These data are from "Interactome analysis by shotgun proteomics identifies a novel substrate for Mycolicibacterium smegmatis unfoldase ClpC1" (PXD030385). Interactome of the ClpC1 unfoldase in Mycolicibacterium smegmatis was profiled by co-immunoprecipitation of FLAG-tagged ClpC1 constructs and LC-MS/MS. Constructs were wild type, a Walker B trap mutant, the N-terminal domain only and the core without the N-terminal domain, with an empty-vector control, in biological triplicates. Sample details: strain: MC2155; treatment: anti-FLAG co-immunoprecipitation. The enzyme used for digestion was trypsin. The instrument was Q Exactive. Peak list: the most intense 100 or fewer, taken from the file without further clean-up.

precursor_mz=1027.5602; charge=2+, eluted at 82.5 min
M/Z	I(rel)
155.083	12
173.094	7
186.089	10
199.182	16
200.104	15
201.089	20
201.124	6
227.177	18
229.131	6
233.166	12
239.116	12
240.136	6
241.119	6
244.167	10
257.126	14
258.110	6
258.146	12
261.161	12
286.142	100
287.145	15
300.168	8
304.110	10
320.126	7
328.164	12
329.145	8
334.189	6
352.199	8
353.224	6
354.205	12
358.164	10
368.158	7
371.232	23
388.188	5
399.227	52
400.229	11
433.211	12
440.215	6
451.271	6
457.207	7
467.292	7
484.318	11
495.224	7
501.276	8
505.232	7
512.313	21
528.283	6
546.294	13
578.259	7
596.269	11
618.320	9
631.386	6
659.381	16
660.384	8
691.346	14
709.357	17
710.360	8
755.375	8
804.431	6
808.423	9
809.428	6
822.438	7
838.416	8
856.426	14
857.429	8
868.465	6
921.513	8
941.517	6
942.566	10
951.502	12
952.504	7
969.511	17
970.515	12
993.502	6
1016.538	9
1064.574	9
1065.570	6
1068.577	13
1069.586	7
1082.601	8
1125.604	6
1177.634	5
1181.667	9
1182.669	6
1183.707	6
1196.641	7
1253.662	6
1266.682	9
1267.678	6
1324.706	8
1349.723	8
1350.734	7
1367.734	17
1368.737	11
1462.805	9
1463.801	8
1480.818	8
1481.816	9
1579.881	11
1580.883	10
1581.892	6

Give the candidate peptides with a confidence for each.
  GDIILFIDELHTLVGAGAAE - fairly high

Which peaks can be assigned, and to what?
286.14 is b3 +GDI; 399.23 is b4 +I; 512.31 is b5 +L; 659.38 is b6 +F; 1016.54 is b9 +IDE; 1266.68 is b11 +LH; 1367.73 is b12 +T; 1480.82 is b13 +L; 1579.88 is b14 +V; 201.09 is y2-H2O; 329.15 is y4-H2O; 457.21 is y6-H2O; 1349.72 is b12-H2O; 1462.81 is b13-H2O; 258.15 is a3; 371.23 is a4; 484.32 is a5; 631.39 is a6; 186.09 is GAG internal; 200.10 is AGA internal; 257.13 is GAGA internal; 334.19 is LHT-H2O internal; 352.20 is LHT internal; 358.16 is IDE internal; 451.27 is HTLV internal; 495.22 is DELH internal; 505.23 is FIDE internal; 287.15 is b3+i; 400.23 is b4+i; 660.38 is b6+i; 1267.68 is b11+i; 1350.73 is b12-H2O+i; 1368.74 is b12+i; 1463.80 is b13-H2O+i; 1481.82 is b13+i; 1580.88 is b14+i; 1581.89 is b14+2i

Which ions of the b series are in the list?
b3, b4, b5, b6, b9, b11, b12, b13 and b14.

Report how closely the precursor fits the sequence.
The calculated value is m/z 1027.5439, and the resulting error is +15.9 ppm.

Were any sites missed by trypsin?
None were missed.

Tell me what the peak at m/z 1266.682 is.
m/z 1266.682 is labelled b11, which refers to the first 11 residues (GDIILFIDELH), charge 1+.